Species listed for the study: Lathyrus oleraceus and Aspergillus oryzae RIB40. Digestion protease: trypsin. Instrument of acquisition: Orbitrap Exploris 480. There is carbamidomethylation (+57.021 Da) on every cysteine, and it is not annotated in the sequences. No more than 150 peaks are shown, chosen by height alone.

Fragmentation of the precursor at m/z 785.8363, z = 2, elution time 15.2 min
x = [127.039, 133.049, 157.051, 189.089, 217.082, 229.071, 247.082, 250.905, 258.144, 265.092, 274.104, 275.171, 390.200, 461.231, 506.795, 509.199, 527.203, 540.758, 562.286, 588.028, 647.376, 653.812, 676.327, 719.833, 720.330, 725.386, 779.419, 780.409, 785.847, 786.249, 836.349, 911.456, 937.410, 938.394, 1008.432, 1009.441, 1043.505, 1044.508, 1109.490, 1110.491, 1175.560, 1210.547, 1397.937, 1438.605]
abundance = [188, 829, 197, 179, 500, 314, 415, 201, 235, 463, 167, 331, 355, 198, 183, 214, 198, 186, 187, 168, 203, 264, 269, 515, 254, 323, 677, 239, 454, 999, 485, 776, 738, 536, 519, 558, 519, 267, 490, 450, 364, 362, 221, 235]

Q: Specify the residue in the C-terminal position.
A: Lysine [K].

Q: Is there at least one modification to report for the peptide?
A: No, there is none to report.

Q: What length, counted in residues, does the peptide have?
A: 15 residues.

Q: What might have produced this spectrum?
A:
  TDGSTTATCNTADQK 99%

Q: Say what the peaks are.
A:
  189.089 a2
  217.082 b2
  258.144 y2-NH3
  274.104 b3
  275.171 y2
  390.200 y3
  461.231 y4
  562.286 y5
  676.327 y6
  836.349 y7
  937.410 y8
  1008.432 y9
  1009.441 y9 isotope
  1109.490 y10
  1110.491 y10 isotope
  1210.547 y11

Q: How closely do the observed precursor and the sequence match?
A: The computed m/z is 785.8361; the error is therefore +0.2 ppm.

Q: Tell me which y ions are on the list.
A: y2, y3, y4, y5, y6, y7, y8, y9, y10 and y11.

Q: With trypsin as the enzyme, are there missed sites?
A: None.

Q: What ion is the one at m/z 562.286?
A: It is y5 at m/z 562.286: the last 5 residues (TADQK), charge 1+.